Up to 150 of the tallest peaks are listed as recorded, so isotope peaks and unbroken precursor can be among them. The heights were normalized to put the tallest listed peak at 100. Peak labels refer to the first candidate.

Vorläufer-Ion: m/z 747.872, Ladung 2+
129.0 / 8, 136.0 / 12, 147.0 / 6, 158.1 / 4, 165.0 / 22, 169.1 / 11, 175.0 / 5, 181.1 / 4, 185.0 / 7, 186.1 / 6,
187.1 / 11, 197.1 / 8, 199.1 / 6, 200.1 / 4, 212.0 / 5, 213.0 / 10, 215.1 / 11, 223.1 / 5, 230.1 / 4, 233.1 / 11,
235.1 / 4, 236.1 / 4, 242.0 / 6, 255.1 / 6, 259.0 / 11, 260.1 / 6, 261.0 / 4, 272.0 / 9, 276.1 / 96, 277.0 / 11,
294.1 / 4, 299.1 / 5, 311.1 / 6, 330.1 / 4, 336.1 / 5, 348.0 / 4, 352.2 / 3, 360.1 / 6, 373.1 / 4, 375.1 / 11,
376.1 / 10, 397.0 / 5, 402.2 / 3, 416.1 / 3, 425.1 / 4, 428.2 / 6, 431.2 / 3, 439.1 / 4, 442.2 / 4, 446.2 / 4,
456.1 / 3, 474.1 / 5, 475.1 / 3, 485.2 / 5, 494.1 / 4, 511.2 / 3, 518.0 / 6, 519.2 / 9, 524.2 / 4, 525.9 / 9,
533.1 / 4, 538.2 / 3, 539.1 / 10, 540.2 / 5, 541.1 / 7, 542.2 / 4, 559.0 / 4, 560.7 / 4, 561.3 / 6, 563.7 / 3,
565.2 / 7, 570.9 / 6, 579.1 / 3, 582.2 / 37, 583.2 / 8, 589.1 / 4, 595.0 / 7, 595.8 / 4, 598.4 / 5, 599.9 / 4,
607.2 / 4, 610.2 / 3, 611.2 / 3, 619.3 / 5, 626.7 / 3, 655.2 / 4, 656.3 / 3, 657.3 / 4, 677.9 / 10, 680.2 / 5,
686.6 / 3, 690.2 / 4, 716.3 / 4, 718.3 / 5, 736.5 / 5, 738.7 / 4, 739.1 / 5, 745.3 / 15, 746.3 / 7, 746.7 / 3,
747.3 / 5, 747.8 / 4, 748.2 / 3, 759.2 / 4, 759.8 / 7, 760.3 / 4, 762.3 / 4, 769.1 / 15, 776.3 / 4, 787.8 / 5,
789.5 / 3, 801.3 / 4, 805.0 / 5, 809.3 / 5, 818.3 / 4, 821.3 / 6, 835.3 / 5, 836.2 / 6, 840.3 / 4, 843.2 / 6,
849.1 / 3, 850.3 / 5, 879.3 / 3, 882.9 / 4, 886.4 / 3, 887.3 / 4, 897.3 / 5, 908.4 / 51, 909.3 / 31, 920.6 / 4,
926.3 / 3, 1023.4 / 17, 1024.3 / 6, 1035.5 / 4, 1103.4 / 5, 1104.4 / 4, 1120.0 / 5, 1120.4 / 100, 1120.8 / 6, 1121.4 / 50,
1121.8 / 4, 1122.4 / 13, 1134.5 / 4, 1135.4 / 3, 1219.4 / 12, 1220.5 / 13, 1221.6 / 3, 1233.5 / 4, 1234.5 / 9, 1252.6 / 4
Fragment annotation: 1120.4 [y9], 276.1 [b2], 908.4 [y7], 582.2 [y5], 909.3 [y7 isotope], 1023.4 [y8], 745.3 [y6], 136.0 [imm Y], 1219.4 [y10], 259.0 [b2-NH3], 375.1 [b3], 272.0 [y2], 583.2 [y5 isotope], 565.2 [y5-NH3], 746.3 [y6 isotope], 1024.3 [y8 isotope], 255.1 [y2-NH3], 175.0 [y1], 485.2 [y4]
Call: FQVPDYYPNVPR - 99%
PTMs: none | Elemental formula: C71H99N17O19 | Theoretical neutral mass: 1493.7303 Da | Intensity explained: 38% | Cleavages seen: 9 of 11 | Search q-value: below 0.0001 | Residues whose order the peaks leave open: F1-Q2, N9-V10

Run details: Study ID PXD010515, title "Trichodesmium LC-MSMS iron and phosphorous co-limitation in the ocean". Material from Trichodesmium erythraeum IMS101 was analysed. Sample conditions: strain: IMS101. The digest was prepared with trypsin. Tandem mass spectra were obtained on Orbitrap Fusion. Fragments were measured at unit resolution, so match them within 0.5 m/z.